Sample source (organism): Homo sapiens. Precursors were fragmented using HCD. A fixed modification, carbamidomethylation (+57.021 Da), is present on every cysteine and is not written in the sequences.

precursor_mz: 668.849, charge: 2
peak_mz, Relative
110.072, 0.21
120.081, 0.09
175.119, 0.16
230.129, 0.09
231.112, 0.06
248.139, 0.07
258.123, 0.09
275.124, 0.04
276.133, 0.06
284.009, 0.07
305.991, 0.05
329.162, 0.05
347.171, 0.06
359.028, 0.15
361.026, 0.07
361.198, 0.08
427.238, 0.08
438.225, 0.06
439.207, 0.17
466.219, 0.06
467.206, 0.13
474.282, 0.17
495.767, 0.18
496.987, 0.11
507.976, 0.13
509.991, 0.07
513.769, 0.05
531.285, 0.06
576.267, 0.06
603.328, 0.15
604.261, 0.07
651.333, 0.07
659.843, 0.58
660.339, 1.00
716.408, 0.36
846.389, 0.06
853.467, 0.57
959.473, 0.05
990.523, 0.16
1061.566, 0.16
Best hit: QFAHHLELWR
Certainty: 0.99
Elemental formula: C63H89N19O14
Calculated monoisotopic mass: 1335.6836 Da
Matched intensity: 80%
Bond coverage: 8 of 9
Source protein: U3 small nucleolar RNA-associated protein 4 homolog (UTP4, Q969X6)
Protein positions: 350-359
Measured neutral mass: 1335.683 Da
Residues whose order the peaks leave open: Q1-F2
Fragment matches: [(110.072, "imm H"), (120.081, "imm F"), (175.119, "y1"), (248.139, "a2"), (258.123, "b2-H2O"), (275.124, "internal-HH"), (276.133, "b2"), (329.162, "b3-H2O"), (347.171, "b3"), (361.198, "y2"), (427.238, "y6++"), (466.219, "b4-H2O"), (467.206, "b4-NH3"), (474.282, "y3"), (495.767, "y7++"), (531.285, "y8++"), (603.328, "y4"), (604.261, "b5-NH3"), (659.843, "precursor-H2O++"), (660.339, "precursor-NH3++"), (716.408, "y5"), (846.389, "b7-NH3"), (853.467, "y6"), (959.473, "b8-NH3"), (990.523, "y7"), (1061.566, "y8")]